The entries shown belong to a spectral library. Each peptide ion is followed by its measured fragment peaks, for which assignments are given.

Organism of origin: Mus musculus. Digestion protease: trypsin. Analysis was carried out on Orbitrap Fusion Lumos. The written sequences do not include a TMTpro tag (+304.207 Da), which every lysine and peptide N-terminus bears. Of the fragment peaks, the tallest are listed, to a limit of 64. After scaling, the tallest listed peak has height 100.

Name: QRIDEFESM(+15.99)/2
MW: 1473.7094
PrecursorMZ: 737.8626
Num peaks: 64
120.080 14 F immonium
166.053 20 y1
171.076 4
189.087 13 y2-CH4SO
230.170 6
235.074 3 y2-H2O
245.077 4
249.123 3
253.085 19 y2
277.119 5
305.214 3 tag ion
337.735 4
364.118 3 y3-H2O
395.249 5
433.273 6 b1
450.300 3
465.254 3 b5-NH3++
547.349 2
572.347 11 b2-NH3
589.373 11 b2
646.335 4 b8-H2O++
657.348 9
685.431 8 b3-NH3
719.485 5
745.501 6
800.458 15 b4-NH3
817.485 60 b4
901.505 3
905.460 3
918.532 13 a5
929.500 22 b5-NH3
946.528 32 b5
961.429 2
979.508 2
1034.504 3
1061.499 2
1062.500 7
1065.602 36 a6
1076.568 5 b6-NH3
1079.530 2
1093.595 22 b6
1136.637 32
1149.531 3
1166.545 3
1181.558 4
1194.642 36 a7
1205.605 4 b7-NH3
1222.637 39 b7
1232.560 7
1239.665 9
1249.581 25
1250.579 55
1278.573 3
1281.676 29 a8
1296.570 4
1309.671 12 b8
1313.580 2
1314.579 7
1317.586 5
1324.681 8
1366.709 5
1392.706 5
1410.717 100
1456.705 6
How sure: 99%

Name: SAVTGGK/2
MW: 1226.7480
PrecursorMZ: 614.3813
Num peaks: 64
110.071 6
173.149 4
175.119 6
176.159 3
179.169 4
230.170 51
232.176 9
233.180 22
246.155 5
248.193 5
305.214 35 tag ion
321.208 3
323.225 10
364.251 10 a1
388.288 12
392.246 48 b1
404.282 5
435.289 10 a2
445.273 6 b2-H2O
451.319 29 y1
461.304 3
463.283 60 b2
463.316 3
505.275 4
508.341 22 y2
511.293 5
534.357 19 a3
544.340 3 b3-H2O
548.372 23
562.351 70 b3
565.363 60 y3
582.363 8
592.365 3
606.165 6
616.362 13
619.373 3
635.403 3 a4
645.386 4 b4-H2O
656.346 3
663.398 47 b4
666.410 79 y4
676.391 3
702.410 3 b5-H2O
720.419 18 b5
765.478 22 y5
777.441 18 b6
795.453 13
836.514 28 y6
840.465 3
917.521 4
923.546 22
980.575 4
995.578 8
998.590 27
1003.589 5
1037.595 6
1048.606 5
1052.611 6
1066.616 73
1070.627 100
1096.606 3
1098.622 6
1164.728 42
1209.741 6
How sure: 99%

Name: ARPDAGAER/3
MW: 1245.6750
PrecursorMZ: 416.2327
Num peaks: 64
110.071 3
112.087 14 R-NH3 immonium
113.071 3
115.087 13
116.069 14
120.069 2
154.061 4
157.108 4 y1-H2O
158.092 18 y1-NH3
172.072 3
175.119 74 y1
185.092 3 PD-CO internal
200.103 3 AGA internal
211.119 5
213.087 10 PD internal
226.118 4
269.124 10
284.124 4 PDA internal
287.134 7 y2-NH3
304.161 5 y2
305.214 7 tag ion
329.145 2 AGAE internal
348.256 4 a1
352.161 2
375.197 4 y3
376.251 14 b1
384.187 2
393.277 8
412.182 4 PDAGA internal
432.219 20 y4
485.246 3 y5-H2O
487.330 3
503.256 100 y5
515.324 23 b2-NH3
532.352 10 b2
541.225 3 PDAGAE internal
543.275 11
572.287 3
583.295 5
600.272 3 y6-H2O
618.282 18 y6
628.267 3
672.447 4
697.325 4 y7-H2O
712.352 3
715.335 70 y7
727.402 5 b4-NH3
744.431 18 b4
755.393 5
783.390 4
811.398 2
854.409 12 y8-NH3
871.436 2 y8
872.490 7 b6
884.435 6
887.446 4
912.430 6
915.531 14 a7
925.443 6
929.447 2
943.527 7 b7
1044.572 6
1068.519 6
1086.544 33
How sure: 99%

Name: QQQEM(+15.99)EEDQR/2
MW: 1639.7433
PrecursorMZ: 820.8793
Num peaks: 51
112.087 6 R-NH3 immonium
112.210 3
112.546 3
113.789 3
117.937 3
123.046 5
137.962 4
141.062 4
154.086 6
175.119 18 y1
197.128 6
228.953 5
239.076 4
245.725 5
275.167 6
280.577 5
285.167 6 y2-H2O
303.177 100 y2
305.214 6 tag ion
308.111 5
313.238 6
323.224 8
376.161 5
409.719 6
418.206 9 y3
433.273 20 b1
533.246 5
547.250 6 y4
561.330 13 b2
622.846 13
631.851 12
640.857 17
649.859 17
658.867 11
661.854 10
665.865 7
670.854 10
676.290 6 y5
679.856 10
689.391 8 b3
818.435 15 b4
1274.579 19 b8-CH4SO
1330.561 7
1415.609 10
1416.616 29
1423.613 8
1480.630 7
1483.622 8
1485.659 7
1490.720 19
1576.752 62
How sure: 99%

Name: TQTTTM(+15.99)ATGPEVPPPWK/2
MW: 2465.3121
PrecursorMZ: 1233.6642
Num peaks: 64
167.117 2
178.300 6
217.303 2
230.170 7
233.180 3
246.156 5
305.214 5 tag ion
388.289 3
394.099 2
406.262 6 b1
433.273 8
451.320 16 y1
489.239 2
534.320 5 b2
596.336 4
635.368 9 b3
637.396 4 y2
668.378 2
708.414 2
734.452 40 y3
736.414 12 b4
755.210 2
770.436 2
772.437 4
774.440 3
776.421 4
782.403 6
795.804 2
819.451 4 b5-H2O
831.504 50 y4
837.463 10 b5
881.466 5
902.488 3
920.504 6 b6-CH4SO
928.557 100 y5
984.497 7 b6
991.540 9 b7-CH4SO
1011.516 4
1048.565 3
1055.535 8 b7
1068.539 2
1074.577 4
1092.584 9 b8-CH4SO
1131.599 3
1138.575 2 b8-H2O
1149.605 7 b9-CH4SO
1156.586 7 b8
1176.594 2
1185.093 6
1189.697 3
1213.604 6 b9
1216.703 4
1347.696 3
1375.703 10 b11-CH4SO
1439.696 7 b11
1446.775 5
1450.135 2
1456.766 2
1474.772 10 b12-CH4SO
1511.789 2
1538.767 9 b12
1692.121 2
1893.050 2
2370.186 14
How sure: 99%

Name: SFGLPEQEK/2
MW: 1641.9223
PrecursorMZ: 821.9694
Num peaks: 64
138.055 5
149.214 3
173.149 3
175.119 3
179.170 2
204.086 2
227.102 4 PE internal
230.170 23
232.177 5
248.194 2
258.109 2 EQ internal
305.214 24 tag ion
323.225 4
333.189 2
355.161 7 PEQ internal
364.252 6 a1
388.288 7
392.246 29 b1
418.298 2
451.320 33 y1
462.232 2
484.203 6 PEQE internal
511.320 9 a2
521.305 4 b2-H2O
539.314 15 b2
562.352 2 y2-H2O
568.340 2 a3
580.362 15 y2
596.337 61 b3
630.310 4
681.426 41 a4
681.493 2
690.411 3 y3-H2O
691.400 9
705.352 5
708.421 21 y3
709.420 71 b4
762.377 2
773.382 4
777.391 6
806.473 3 b5
813.465 5
837.464 5 y4
898.492 2
907.523 3
916.500 3 y5-H2O
934.516 100 y5
952.539 2
1047.598 5 y6
1063.573 7 b7
1104.622 11 y7
1154.619 2
1192.617 7 b8
1210.621 2
1251.689 8 y8
1258.646 2
1338.721 5
1410.742 2
1413.767 6
1464.773 4
1481.793 12
1482.792 25
1485.609 2
1485.802 21
How sure: 99%